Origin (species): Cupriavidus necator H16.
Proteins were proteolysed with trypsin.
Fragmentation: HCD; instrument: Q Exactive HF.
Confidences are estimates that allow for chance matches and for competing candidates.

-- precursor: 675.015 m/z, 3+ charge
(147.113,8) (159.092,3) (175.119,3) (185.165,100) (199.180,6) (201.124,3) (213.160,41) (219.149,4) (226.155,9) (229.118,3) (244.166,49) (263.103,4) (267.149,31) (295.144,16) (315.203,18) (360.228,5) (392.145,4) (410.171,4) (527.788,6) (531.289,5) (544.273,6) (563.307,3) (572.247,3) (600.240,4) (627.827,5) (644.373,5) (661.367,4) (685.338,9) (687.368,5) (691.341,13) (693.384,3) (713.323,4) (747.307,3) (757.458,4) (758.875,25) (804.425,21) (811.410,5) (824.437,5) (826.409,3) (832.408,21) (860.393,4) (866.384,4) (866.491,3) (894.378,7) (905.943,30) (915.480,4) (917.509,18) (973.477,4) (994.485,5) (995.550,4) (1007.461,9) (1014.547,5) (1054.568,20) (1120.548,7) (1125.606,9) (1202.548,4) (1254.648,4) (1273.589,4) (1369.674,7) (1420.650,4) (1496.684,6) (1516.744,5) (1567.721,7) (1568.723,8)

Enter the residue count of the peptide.
It has 17 residues.

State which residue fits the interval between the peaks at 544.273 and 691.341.
Subtraction gives 147.068, which matches the residue mass of phenylalanine (F) (147.068).

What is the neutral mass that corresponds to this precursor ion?
2022.023 Da [(m/z − 1.00728) × 3].

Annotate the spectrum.
- y1+, 147.11
- y2+, 244.17
- y3+, 315.20
- y5+, 544.27
- y6+, 691.34
- y7+, 804.43
- y8+, 917.51
- y9+, 1054.57
- y9++, 527.79
- y10+, 1125.61
- y10++, 563.31
- y11+, 1254.65
- y11++, 627.83
- y12+, 1369.67
- y12++, 685.34
- y13+, 1516.74
- y13++, 758.88
- y14++, 832.41
- y15++, 905.94
- b2+, 213.16
- b3+, 360.23
- y2-H2O+, 226.16
- a2+, 185.17
- internal FD, 263.10
- internal FF-CO, 267.15
- internal FF, 295.14
- internal FDE, 392.15
- internal FFD, 410.17

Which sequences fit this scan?
- LVFFFDEAHLLFNDAPK - very high

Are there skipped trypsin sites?
Count: 0.